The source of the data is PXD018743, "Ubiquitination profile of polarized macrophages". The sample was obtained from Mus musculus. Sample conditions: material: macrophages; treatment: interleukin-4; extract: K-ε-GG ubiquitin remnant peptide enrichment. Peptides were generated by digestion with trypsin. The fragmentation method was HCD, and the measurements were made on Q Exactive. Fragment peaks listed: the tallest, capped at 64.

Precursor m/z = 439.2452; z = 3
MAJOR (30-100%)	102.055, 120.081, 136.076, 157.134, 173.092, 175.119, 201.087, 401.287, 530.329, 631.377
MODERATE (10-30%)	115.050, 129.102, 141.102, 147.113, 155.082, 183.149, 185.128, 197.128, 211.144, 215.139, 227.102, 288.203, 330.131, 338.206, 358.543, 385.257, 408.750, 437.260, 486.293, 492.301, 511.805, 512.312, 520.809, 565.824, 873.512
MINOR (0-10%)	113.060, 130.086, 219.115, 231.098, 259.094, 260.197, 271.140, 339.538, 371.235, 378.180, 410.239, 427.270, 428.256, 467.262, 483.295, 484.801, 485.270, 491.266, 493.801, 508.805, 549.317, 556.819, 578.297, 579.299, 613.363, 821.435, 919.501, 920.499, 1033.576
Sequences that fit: {"AEELK(gg)TELLR": "very high"}
PTMs: a diglycine remnant of ubiquitin on K5
Elemental formula: C56H98N16O20
Theoretical neutral mass: 1314.7143 Da
Backbone bonds with an ion: 8 of 9
Protein: STAM-binding protein (Stambp, Q9CQ26)
Position in protein: 103-112
Species: Mus musculus
Residues the ladder does not order: A1-E2
Peak assignments: 102.055 immonium E | 173.092 a(2) | 175.119 y(1) | 201.087 b(2) | 231.098 internal TE | 259.094 internal EE | 288.203 y(2) | 330.131 b(3) | 401.287 y(3) | 428.256 y(6)-H2O²⁺ | 437.260 y(6)²⁺ | 467.262 internal ELK(gg)-H2O | 484.801 y(7)-H2O²⁺ | 485.270 internal ELK(gg) | 493.801 y(7)²⁺ | 530.329 y(4) | 549.317 y(8)-H2O²⁺ | 613.363 y(5)-H2O | 631.377 y(5) | 873.512 y(6)